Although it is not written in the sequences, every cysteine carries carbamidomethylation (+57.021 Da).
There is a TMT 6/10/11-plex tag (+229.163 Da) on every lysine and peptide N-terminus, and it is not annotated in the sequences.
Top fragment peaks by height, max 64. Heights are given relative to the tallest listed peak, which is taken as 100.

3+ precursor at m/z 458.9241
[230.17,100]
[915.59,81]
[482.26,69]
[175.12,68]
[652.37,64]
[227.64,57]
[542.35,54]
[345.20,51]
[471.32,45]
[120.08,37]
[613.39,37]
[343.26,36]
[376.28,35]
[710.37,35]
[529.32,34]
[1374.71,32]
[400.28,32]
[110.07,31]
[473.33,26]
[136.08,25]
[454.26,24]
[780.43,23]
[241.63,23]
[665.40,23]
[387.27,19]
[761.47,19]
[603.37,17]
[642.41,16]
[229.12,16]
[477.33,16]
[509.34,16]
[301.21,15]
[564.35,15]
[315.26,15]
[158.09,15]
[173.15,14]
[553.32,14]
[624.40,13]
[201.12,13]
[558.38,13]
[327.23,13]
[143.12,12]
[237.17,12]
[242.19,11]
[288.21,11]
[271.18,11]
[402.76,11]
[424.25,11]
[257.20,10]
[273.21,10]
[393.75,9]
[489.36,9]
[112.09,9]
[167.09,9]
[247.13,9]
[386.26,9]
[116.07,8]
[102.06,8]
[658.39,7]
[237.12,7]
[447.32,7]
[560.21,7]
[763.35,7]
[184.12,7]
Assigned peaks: 230.17 [whole tag]; 482.26 [b2]; 175.12 [y1]; 345.20 [b1]; 710.37 [b4]; 110.07 [imm H]; 136.08 [imm Y]; 454.26 [a2]; 780.43 [y6]; 241.63 [b2++]; 665.40 [y5]; 564.35 [y4]; 158.09 [y1-NH3]; 288.21 [y2]; 271.18 [y2-NH3]; 112.09 [imm R-NH3]
Suggested sequence: DHLDTYLLR - 0.99
PTMs: only the fixed ones | Formula: C59[13C]4H100N15[15N]O18 | Calculated mass: 1373.7506 Da | Precursor error: -0.1 ppm | Bonds covered: 7 of 8 | Source protein: LysR family transcriptional regulator (H16_A1018, Q0KCW1) | Precursor neutral mass: 1373.750 Da

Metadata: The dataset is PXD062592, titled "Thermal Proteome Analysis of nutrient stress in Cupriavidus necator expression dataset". The sample was prepared from Cupriavidus necator H16. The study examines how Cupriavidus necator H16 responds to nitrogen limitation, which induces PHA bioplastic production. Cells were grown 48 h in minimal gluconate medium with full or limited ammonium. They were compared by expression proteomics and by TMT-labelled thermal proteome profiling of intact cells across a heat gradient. Conditions of this sample: strain: H16; material: cells. The proteins had been digested by trypsin. The peptides were measured on Q Exactive. Fragment peaks have been charge-reduced to 1+ wherever their charge could be determined.